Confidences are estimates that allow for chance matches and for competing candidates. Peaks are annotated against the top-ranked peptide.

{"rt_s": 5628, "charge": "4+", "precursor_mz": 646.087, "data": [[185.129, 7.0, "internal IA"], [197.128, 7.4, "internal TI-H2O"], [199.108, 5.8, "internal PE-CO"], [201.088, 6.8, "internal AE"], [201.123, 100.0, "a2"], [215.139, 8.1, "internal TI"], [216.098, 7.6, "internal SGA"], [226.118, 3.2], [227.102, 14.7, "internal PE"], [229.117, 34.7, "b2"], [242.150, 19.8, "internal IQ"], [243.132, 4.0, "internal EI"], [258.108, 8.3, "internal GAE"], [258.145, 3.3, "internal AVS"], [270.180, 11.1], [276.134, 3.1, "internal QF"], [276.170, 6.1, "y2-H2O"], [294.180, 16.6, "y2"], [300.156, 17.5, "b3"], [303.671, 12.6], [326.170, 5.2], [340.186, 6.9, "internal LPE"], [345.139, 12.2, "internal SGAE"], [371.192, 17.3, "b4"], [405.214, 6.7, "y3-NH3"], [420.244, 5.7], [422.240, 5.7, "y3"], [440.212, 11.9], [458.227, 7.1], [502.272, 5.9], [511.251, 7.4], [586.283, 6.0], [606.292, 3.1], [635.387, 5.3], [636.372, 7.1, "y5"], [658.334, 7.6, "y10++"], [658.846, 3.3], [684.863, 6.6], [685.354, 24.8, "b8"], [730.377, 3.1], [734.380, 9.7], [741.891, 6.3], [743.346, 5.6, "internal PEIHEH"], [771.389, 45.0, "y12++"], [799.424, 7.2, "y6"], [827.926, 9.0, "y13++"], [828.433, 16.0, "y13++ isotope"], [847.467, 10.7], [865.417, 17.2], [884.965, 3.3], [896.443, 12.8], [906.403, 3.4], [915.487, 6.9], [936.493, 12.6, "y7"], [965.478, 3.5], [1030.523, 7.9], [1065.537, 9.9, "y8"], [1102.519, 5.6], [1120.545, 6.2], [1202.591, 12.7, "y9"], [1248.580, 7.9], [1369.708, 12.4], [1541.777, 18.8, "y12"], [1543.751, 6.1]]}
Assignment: DIAAVSGAEILPEIHEHYTIQFK (prob. 98%)
Mods: none; Formula: C118H181N29O36; Monoisotopic mass: 2580.3224 Da; Matched intensity: 69%; Bonds covered: 14 of 22; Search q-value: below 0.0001; Source protein: Sucrose phosphorylase (gtfA, P10249); Position in protein: 222-244; Organism: Streptococcus mutans

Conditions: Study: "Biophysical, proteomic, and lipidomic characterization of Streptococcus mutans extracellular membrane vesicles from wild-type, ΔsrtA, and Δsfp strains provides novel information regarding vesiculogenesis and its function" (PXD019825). Source organism: Streptococcus mutans serotype C. Experimental condition: material: cytoplasmic membrane; medium: Terleckyj defined medium; genotype: wild type. Cleavage enzyme: trypsin. These spectra were measured on Q Exactive HF.